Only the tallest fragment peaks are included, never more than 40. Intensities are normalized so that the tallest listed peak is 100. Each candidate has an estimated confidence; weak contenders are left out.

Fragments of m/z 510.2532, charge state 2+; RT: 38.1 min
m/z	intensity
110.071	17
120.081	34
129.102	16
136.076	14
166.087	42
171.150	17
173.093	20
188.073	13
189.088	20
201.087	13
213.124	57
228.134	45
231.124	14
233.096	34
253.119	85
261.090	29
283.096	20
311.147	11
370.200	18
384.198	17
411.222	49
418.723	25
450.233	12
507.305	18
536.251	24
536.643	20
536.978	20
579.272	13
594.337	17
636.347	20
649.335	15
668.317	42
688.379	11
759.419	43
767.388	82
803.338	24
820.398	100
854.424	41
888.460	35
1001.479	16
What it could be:
1. MEAKHAVSF	99%
Modified residues: none | Formula: C45H70N12O13S | Monoisotopic mass: 1018.4906 Da | Precursor mass error: +1.2 ppm | Share of listed intensity explained: 48% | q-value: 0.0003 | From protein: Peptidyl-glycine alpha-amidating monooxygenase (PAM, P19021) | Position in protein: 318-326 | Measured neutral mass: 1018.492 Da | Residues the ladder does not order: K4-A6
Peak labels: y2 253.119, b7 767.388, y7 759.419, y1 166.087, b6 668.317, b8 854.424, y8 888.460, F immonium 120.081, a2 233.096, b2 261.090, int EA-CO 173.093, H immonium 110.071, b7++ 384.198, int EA 201.087, b5-H2O 579.272, y6 688.379

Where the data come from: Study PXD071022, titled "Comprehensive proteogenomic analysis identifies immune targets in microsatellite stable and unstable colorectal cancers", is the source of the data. Species sampled: Homo sapiens. Sample conditions: material: primary tumor tissue (large intestine); clinical group: colorectal adenocarcinoma; extract: HLA class I peptides (W6/32 immunoprecipitation). Digestion enzyme: none used. The measurements were made on Orbitrap Ascend.